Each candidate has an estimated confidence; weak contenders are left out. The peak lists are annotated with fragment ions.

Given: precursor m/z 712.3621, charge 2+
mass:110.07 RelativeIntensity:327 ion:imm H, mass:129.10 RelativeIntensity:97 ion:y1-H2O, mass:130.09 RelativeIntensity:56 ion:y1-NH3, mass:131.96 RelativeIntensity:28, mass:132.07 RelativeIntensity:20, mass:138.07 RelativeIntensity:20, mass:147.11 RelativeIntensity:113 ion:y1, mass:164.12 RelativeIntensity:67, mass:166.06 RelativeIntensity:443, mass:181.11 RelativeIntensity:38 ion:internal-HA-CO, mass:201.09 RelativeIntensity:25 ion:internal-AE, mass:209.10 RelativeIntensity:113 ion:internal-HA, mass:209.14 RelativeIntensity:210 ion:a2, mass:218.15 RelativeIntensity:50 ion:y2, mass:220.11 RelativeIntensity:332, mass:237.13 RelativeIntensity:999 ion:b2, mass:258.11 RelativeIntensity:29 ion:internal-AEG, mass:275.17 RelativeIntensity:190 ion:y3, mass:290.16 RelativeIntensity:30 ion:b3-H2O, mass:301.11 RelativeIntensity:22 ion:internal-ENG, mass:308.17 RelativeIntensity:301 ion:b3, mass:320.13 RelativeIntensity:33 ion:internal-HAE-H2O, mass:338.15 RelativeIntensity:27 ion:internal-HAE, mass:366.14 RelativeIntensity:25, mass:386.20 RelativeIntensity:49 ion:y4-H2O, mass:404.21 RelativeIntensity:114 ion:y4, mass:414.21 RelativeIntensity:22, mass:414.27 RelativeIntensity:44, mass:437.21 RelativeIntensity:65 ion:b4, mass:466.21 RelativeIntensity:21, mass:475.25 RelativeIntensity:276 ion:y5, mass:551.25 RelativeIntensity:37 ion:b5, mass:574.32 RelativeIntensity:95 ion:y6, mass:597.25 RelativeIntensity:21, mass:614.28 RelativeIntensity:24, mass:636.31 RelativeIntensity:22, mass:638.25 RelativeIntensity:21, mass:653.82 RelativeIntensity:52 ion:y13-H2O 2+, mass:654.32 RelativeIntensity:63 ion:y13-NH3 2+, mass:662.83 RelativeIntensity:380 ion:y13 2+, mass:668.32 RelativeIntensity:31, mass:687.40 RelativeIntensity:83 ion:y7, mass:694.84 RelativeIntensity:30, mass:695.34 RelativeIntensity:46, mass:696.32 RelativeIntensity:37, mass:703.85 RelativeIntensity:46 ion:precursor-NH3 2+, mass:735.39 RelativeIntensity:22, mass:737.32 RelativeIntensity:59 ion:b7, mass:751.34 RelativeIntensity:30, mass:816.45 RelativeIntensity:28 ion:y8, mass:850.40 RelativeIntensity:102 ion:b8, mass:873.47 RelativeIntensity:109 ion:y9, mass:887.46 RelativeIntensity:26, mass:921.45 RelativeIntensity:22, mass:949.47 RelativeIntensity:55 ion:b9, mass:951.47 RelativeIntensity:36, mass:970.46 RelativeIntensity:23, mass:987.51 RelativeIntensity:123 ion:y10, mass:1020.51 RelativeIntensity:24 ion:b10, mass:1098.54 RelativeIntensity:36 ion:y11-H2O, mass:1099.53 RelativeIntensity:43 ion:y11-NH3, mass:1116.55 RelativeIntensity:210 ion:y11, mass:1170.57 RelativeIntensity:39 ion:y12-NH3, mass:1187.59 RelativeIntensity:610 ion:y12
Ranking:
1) VHAENGELVAEGAK - high
Modifications: none
Formula: C60H98N18O22
Theoretical neutral mass: 1422.7103 Da
Precursor mass error: -0.5 ppm
Intensity explained: 79%
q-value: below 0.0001
Source protein: Dihydropyrimidinase-related protein 5 (Dpysl5, Q9EQF6)
Position in protein: 190-203
Protein's organism: Mus musculus
Precursor neutral mass: 1422.710 Da
Residues the ladder does not order: none

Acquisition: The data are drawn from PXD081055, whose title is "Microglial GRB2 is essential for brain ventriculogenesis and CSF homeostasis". The sample is from Mus musculus. Recorded for this sample: material: whole brain; genotype: microglia-specific Grb2 knockout (Cx3cr1-Cre Grb2 fl/fl); health: hydrocephalus. The proteins had been digested by trypsin. Precursors were fragmented using HCD; instrument: Q Exactive Plus.